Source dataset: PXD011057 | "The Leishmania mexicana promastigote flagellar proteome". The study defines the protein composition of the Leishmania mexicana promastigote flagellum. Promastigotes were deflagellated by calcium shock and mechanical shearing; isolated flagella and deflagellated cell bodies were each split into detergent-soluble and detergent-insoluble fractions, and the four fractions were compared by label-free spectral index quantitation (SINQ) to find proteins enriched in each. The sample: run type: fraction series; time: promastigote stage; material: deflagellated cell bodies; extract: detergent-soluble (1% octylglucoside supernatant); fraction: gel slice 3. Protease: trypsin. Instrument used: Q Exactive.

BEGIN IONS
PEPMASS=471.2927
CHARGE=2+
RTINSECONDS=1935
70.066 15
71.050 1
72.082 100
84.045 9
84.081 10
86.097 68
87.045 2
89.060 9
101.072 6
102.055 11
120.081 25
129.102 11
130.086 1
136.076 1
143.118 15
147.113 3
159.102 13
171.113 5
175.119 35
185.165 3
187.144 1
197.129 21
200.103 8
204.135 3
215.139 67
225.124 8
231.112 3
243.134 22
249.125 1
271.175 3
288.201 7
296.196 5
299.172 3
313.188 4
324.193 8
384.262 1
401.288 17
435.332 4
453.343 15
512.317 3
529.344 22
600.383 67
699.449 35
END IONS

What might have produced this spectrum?
ELVAQLIR (prob. 99%)

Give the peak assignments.
imm V (72.082), imm E-H2O (84.045), imm L/I (86.097), imm Q (101.072), a1 (102.055), int. VA-CO (143.118), int. VA (171.113), y1 (175.119), int. AQ (200.103), a2 (215.139), b2-H2O (225.124), b2 (243.134), y2-NH3 (271.175), y2 (288.201), int. VAQ (299.172), int. AQL (313.188), b3-H2O (324.193), y3-NH3 (384.262), y3 (401.288), y4-NH3 (512.317), y4 (529.344), y5 (600.383), y6 (699.449)

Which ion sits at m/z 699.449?
That peak, m/z 699.449, is y6: the last 6 residues (VAQLIR), charge 1+.

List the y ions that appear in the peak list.
y1, y2, y3, y4, y5 and y6.

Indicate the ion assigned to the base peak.
The signal at m/z 72.082 is annotated imm V: the immonium ion of valine.

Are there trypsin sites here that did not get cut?
None present.